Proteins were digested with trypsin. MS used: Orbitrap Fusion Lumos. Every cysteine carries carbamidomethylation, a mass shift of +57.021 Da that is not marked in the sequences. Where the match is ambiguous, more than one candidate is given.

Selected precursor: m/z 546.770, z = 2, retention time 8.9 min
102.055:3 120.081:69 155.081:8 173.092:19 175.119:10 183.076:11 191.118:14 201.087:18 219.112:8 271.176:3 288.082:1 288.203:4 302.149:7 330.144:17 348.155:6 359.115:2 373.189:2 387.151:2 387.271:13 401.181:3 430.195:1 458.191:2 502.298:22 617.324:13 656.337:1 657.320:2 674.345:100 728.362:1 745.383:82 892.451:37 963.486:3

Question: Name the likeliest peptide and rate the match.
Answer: EAFAGDDVIR, 0.99

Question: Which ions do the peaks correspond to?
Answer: 102.055: a(1), 120.081: imm F, 173.092: a(2), 175.119: y(1), 183.076: b(2)-H2O, 191.118: internal AF-CO, 201.087: b(2), 219.112: internal AF, 271.176: y(2)-NH3, 288.082: internal GDD, 288.203: y(2), 330.144: b(3)-H2O, 348.155: b(3), 387.151: internal GDDV, 387.271: y(3), 401.181: b(4)-H2O, 502.298: y(4), 617.324: y(5), 656.337: y(6)-H2O, 657.320: y(6)-NH3, 674.345: y(6), 728.362: y(7)-NH3, 745.383: y(7), 892.451: y(8), 963.486: y(9)